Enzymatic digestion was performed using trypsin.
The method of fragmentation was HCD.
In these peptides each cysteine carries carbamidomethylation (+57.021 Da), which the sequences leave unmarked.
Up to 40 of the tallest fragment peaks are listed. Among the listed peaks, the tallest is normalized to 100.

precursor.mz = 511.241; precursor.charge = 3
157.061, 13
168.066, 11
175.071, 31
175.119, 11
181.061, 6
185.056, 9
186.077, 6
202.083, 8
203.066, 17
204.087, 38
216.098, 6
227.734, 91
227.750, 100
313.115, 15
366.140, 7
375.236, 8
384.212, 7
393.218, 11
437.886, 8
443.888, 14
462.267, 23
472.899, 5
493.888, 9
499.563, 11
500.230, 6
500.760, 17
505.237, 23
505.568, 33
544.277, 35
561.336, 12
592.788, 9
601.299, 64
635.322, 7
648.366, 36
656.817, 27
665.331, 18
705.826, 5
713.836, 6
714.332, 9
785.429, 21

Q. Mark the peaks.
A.
- y1 +R, 175.119
- y3 +SL, 375.236
- y4 +S, 462.267
- y5 +V, 561.336
- y6 +S, 648.366
- y7 +H, 785.429
- y7²⁺, 393.218
- y9²⁺ +SQ, 500.760
- y10²⁺ +S, 544.277
- y11²⁺ +N, 601.299
- y12²⁺ +Q, 665.331
- y12³⁺, 443.888
- y13³⁺ +S, 472.899
- b2 +DS, 203.066
- y7-H2O²⁺, 384.212
- y11-NH3²⁺, 592.788
- y12-NH3²⁺, 656.817
- b2-H2O, 185.056
- b3-H2O, 313.115
- a2, 175.071
- precursor-H2O³⁺, 505.237
- precursor-NH3³⁺, 505.568
- int(NS), 202.083
- int(SQ), 216.098

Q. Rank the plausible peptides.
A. {"DSQNSSQHSVSSLR": "99%"}